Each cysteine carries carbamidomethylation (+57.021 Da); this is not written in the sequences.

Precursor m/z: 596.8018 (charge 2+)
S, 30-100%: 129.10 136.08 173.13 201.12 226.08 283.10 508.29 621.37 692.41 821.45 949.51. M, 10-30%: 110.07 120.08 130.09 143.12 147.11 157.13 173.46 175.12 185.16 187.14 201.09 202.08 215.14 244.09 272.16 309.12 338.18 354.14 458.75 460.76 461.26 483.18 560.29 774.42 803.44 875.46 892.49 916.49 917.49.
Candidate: ENGAEAIGLYR
Posterior probability: 0.99
Lower-ranked matches: none close
PTMs: none | Chemical formula: C51H81N15O18 | Mass error: +0.5 ppm | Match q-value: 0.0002 | Precursor neutral mass: 1191.589 Da | Order not shown by the fragments: E1-N2, G8-L9
Explained peaks: imm(Y) = 136.08 | y_1+ = 175.12 | AE internal = 201.09 | b_2-H2O+ = 226.08 | b_2+ = 244.09 | b_3-H2O+ = 283.10 | y_2+ = 338.18 | b_4-H2O+ = 354.14 | b_5-H2O+ = 483.18 | y_4+ = 508.29 | y_5+ = 621.37 | y_6+ = 692.41 | y_7-H2O+ = 803.44 | y_7+ = 821.45 | y_8-NH3+ = 875.46 | y_8+ = 892.49 | y_9+ = 949.51

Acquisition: Proteolysis: trypsin. Instrument: Orbitrap Fusion; fragmentation: HCD.